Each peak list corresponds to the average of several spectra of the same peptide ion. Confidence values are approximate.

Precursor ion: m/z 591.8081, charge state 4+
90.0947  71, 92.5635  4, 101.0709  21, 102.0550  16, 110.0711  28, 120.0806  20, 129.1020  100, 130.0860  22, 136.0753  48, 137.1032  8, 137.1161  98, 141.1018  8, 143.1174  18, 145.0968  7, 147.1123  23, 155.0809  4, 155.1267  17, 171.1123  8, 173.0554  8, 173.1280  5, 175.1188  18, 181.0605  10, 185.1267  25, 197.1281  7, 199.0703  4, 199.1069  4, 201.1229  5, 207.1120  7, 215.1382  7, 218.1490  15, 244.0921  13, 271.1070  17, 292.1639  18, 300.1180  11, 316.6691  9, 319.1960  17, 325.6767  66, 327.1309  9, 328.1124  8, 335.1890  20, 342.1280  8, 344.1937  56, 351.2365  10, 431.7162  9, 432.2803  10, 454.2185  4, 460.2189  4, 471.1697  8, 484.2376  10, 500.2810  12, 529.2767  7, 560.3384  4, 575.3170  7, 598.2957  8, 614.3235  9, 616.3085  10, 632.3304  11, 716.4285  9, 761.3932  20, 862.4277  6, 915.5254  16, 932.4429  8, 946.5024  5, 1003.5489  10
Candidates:
#1 M(+15.99)PYK(+8.01)GSVENGAYKAQGVQLTAK, probability 90%
Share of listed intensity explained: 28%; Protein match: Outer membrane protein A (ompA, P0A910); Taxon: Escherichia coli
Marked peaks:
101.0709  Q immonium
102.0550  E immonium
129.1020  y(1)-H2O
130.0860  y(1)-NH3
136.0753  Y immonium
147.1123  y(1)
201.1229  y(2)-NH3
218.1490  y(2)
319.1960  y(3)
432.2803  y(4)
560.3384  y(5)
716.4285  y(7)
915.5254  y(9)

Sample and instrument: The sample material stems from Escherichia coli. Peptides were fragmented with HCD.